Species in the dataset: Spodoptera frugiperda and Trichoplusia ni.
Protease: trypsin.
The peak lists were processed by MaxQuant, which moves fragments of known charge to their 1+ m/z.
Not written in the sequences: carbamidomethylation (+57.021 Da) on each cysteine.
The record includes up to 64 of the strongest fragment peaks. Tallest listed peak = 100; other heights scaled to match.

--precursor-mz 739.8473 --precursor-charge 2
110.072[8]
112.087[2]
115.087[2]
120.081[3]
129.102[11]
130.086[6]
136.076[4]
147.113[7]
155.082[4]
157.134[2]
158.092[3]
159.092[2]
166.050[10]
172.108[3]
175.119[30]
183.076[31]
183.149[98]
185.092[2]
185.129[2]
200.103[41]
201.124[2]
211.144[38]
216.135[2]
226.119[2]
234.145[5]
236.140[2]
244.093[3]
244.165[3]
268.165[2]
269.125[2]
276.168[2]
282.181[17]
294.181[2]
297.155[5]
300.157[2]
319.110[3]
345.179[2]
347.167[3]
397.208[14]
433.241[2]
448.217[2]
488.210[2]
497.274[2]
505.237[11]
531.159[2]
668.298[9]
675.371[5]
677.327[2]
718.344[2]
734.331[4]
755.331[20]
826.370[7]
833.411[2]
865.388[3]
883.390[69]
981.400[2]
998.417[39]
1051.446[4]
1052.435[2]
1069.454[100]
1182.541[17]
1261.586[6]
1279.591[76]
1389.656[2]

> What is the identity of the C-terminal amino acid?
R, arginine.

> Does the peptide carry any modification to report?
Yes, the peptide bears deamidation on N6.

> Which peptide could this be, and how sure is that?
AQPIAN(+0.98)GASYGTGDR (very strong, 99%)

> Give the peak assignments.
* 112.087 = imm R-NH3
* 136.076 = imm Y
* 157.134 = int IA-CO
* 158.092 = y1-NH3
* 172.108 = a2
* 175.119 = y1
* 183.076 = b2-NH3
* 183.149 = int PI-CO
* 185.129 = int IA
* 200.103 = b2
* 211.144 = int PI
* 226.119 = int QP
* 244.093 = int AN(+0.98)G
* 282.181 = int PIA
* 297.155 = b3
* 300.157 = int IAN(+0.98)
* 347.167 = y3
* 397.208 = int PIAN(+0.98)
* 448.217 = y4
* 488.210 = y5-NH3
* 505.237 = y5
* 668.298 = y6
* 755.331 = y7
* 826.370 = y8
* 865.388 = y9-H2O
* 883.390 = y9
* 981.400 = y10-NH3
* 998.417 = y10
* 1051.446 = y11-H2O
* 1052.435 = y11-NH3
* 1069.454 = y11
* 1182.541 = y12
* 1261.586 = y13-H2O
* 1279.591 = y13

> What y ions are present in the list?
y1, y3, y4, y5, y6, y7, y8, y9, y10, y11, y12 and y13.